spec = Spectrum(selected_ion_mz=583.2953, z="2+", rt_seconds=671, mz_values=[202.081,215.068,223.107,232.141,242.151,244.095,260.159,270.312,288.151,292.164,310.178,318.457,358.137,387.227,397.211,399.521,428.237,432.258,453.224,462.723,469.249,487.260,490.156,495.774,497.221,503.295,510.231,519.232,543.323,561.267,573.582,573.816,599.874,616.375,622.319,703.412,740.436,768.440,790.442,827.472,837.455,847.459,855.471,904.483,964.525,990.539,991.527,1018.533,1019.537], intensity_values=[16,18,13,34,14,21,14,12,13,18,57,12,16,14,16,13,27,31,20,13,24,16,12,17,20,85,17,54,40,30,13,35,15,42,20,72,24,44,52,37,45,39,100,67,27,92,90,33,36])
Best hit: SSSGGSSLAK[Lactyl]GR
P(correct): 0.90
Other possibilities: none
Theoretical neutral mass: 1164.5735 Da | Precursor error: +2.2 ppm | Share of listed intensity explained: 37% | Bonds covered: 9 of 11 | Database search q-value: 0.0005 | Organism: Homo sapiens
Fragment matches: 202.081 -> SGG internal, 232.141 -> y2, 244.095 -> b3-H2O, 358.137 -> b5-H2O, 432.258 -> y3, 487.260 -> y10-H2O++, 503.295 -> y4, 616.375 -> y5, 703.412 -> y6, 790.442 -> y7, 847.459 -> y8, 904.483 -> y9, 991.527 -> y10

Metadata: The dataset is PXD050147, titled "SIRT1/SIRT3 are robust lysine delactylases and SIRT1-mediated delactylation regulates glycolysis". The origin of the sample is Homo sapiens. Recorded for this sample: strain: HepG2; material: cells; health: hepatoblastoma; genotype: wild type; extract: lysine lactylation peptide enrichment (pan anti-Kla). Proteins were subjected to digestion with trypsin. Mass spectrometer: Q Exactive HF. Fragmentation method: HCD.